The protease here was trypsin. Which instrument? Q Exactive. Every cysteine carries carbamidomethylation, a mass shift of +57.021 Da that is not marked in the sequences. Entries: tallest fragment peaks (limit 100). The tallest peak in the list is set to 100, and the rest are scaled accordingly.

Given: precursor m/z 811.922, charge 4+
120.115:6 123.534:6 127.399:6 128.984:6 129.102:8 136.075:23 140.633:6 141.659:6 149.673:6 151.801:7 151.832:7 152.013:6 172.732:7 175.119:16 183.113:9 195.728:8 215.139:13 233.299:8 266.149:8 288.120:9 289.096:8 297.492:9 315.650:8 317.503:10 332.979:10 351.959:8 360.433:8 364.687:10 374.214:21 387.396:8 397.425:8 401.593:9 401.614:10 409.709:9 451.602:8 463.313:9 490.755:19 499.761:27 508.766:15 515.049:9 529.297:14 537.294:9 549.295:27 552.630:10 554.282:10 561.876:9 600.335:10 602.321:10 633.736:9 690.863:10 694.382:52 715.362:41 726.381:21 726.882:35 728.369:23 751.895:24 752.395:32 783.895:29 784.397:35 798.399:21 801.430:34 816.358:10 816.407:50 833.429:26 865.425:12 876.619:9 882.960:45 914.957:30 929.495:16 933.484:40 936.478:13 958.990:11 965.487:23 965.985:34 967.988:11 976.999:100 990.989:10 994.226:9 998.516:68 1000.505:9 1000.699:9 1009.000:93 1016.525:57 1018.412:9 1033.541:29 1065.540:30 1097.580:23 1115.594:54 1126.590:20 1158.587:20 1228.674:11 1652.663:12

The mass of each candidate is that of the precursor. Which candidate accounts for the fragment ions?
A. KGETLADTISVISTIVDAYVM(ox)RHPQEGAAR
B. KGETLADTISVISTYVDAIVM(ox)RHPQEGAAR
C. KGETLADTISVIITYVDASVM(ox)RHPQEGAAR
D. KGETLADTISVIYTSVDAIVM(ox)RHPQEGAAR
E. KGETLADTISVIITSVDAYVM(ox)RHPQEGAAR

Candidate B. Compare the matched b and y ions: 20 for A, 24 for B, 18 for C, 22 for D and 18 for E.

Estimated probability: 0.99
Fragment ions:
| m/z | ion |
|---|---|
| 175.119 | y1 |
| 374.214 | y4 |
| 728.369 | y7 |
| 364.687 | y7++ |
| 865.425 | y8 |
| 690.863 | y12++ |
| 726.381 | y13++ |
| 783.895 | y14++ |
| 833.429 | y15++ |
| 914.957 | y16++ |
| 965.487 | y17++ |
| 1009.000 | y18++ |
| 1065.540 | y19++ |
| 1158.587 | y21++ |
| 529.297 | b5 |
| 600.335 | b6 |
| 715.362 | b7 |
| 816.407 | b8 |
| 929.495 | b9 |
| 1016.525 | b10 |
| 508.766 | b10++ |
| 1115.594 | b11 |
| 1228.674 | b12 |
| 1000.505 | b28+++ |
| 694.382 | y13-CH4SO++ |
| 751.895 | y14-CH4SO++ |
| 801.430 | y15-CH4SO++ |
| 882.960 | y16-CH4SO++ |
| 933.484 | y17-CH4SO++ |
| 976.999 | y18-CH4SO++ |
| 1033.541 | y19-CH4SO++ |
| 1126.590 | y21-CH4SO++ |
| 798.399 | b8-H2O |
| 998.516 | b10-H2O |
| 499.761 | b10-H2O++ |
| 1097.580 | b11-H2O |
| 549.295 | b11-H2O++ |
| 215.139 | internal-TL |
| 288.120 | internal-GET |
| 136.075 | imm Y |
| 726.882 | y13++ isotope |
| 752.395 | y14-CH4SO++ isotope |
| 784.397 | y14++ isotope |
| 965.985 | y17++ isotope |